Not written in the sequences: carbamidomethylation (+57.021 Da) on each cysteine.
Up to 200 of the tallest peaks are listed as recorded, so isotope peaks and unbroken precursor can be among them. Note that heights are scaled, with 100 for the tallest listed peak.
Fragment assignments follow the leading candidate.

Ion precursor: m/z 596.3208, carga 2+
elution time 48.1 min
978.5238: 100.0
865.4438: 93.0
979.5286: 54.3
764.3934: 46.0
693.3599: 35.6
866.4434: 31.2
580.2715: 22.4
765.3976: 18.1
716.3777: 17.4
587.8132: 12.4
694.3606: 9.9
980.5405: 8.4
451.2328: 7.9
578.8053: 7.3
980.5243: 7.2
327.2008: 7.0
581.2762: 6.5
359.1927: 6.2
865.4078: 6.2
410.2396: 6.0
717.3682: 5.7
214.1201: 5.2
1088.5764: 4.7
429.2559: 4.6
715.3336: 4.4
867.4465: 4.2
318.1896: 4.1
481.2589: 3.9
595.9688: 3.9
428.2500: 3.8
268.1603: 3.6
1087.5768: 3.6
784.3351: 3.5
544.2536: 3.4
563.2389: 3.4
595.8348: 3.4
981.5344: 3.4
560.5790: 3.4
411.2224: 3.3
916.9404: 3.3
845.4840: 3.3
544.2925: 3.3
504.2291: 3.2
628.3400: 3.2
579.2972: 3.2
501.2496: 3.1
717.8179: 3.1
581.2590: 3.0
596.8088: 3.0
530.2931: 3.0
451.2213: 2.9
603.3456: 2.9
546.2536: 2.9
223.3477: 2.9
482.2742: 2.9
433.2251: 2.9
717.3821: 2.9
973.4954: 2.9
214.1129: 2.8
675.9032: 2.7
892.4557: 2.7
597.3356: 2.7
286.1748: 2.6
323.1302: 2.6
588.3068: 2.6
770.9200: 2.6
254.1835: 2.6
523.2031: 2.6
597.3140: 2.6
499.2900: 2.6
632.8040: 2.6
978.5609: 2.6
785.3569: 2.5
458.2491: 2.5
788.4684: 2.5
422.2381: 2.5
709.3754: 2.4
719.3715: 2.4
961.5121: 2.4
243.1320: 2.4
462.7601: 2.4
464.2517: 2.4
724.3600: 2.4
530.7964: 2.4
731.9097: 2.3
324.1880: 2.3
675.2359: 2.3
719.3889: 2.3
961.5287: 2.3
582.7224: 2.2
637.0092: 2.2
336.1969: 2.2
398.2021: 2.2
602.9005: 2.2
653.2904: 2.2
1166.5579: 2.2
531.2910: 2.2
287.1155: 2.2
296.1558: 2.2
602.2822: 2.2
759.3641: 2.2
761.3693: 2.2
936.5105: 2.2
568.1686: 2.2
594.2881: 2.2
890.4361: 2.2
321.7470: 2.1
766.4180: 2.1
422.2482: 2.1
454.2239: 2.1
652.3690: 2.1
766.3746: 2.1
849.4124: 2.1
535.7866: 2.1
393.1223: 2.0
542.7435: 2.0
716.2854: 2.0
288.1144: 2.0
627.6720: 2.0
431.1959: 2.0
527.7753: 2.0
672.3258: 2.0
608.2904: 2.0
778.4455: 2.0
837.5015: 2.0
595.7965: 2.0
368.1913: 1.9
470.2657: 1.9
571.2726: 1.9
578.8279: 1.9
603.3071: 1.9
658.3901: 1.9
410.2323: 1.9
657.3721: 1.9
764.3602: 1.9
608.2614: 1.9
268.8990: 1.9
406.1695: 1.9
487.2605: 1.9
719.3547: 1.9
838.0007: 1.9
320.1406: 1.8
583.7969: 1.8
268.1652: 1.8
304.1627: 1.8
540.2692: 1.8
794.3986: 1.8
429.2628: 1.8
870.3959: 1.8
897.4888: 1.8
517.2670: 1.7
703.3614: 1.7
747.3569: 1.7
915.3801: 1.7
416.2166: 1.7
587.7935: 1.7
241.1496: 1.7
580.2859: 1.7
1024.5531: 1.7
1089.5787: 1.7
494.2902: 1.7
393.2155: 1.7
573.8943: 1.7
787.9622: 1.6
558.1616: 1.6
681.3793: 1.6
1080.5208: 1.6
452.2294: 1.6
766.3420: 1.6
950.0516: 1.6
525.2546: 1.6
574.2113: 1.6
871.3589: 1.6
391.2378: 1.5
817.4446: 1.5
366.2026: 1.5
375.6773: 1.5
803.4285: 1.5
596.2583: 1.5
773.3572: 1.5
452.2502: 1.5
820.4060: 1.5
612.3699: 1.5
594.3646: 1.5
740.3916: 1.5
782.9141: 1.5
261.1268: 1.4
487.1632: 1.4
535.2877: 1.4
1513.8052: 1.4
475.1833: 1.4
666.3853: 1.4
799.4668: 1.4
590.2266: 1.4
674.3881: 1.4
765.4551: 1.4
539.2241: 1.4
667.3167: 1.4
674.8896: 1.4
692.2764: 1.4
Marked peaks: y2 +ER 304.1627, y3 +F 451.2328, y4 +E 580.2715, y5 +I 693.3599, y6 +A 764.3934, y7 +T 865.4438, y7++ 433.2251, y8 +L 978.5238, b2 +NV 214.1201, b3 +L 327.2008, b4 +T 428.2500, b5 +A 499.2900, b6 +I 612.3699, y4-NH3 563.2389, y6-NH3 747.3569, y8-NH3 961.5121, y8-NH3++ 481.2589, y9-H2O++ 530.2931, b4-H2O 410.2396, b4-NH3 411.2224, b6-H2O 594.3646, parent-NH3++ 587.8132, internal IE 243.1320, internal LTA-H2O 268.1652, internal LTA 286.1748, y9-H2O++ 13C 530.7964, y4 13C 581.2762, y5 13C 694.3606, y6 13C 765.3976, y7 13C 866.4434, y7 13C2 867.4465, y8 13C 979.5286, y8 13C2 980.5243, y8 13C2 980.5405, y8 13C3 981.5344
Candidates: {"NVLTAIEFER": "confident, 99%"}
Mods: none
Elemental formula: C53H86N14O17
Monoisotopic mass: 1190.6295 Da
Intensity explained: 57%
Protein match: CoB--CoM heterodisulfide reductase iron-sulfur subunit A (NEF87_002030, A0ABY6HQG4)
Protein's organism: Candidatus Lokiarchaeum
Stretches of unproven order: N1-V2, E9-R10

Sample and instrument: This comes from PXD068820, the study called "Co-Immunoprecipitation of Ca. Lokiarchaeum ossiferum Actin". Sample: Candidatus Lokiarchaeum ossiferum. Sample conditions: material: formaldehyde-crosslinked cell lysate; treatment: anti-Lokiactin antibody pull-down; extract: immunoprecipitation, on-bead digest. Digestion enzyme: trypsin. What were the spectra measured on? timsTOF HT.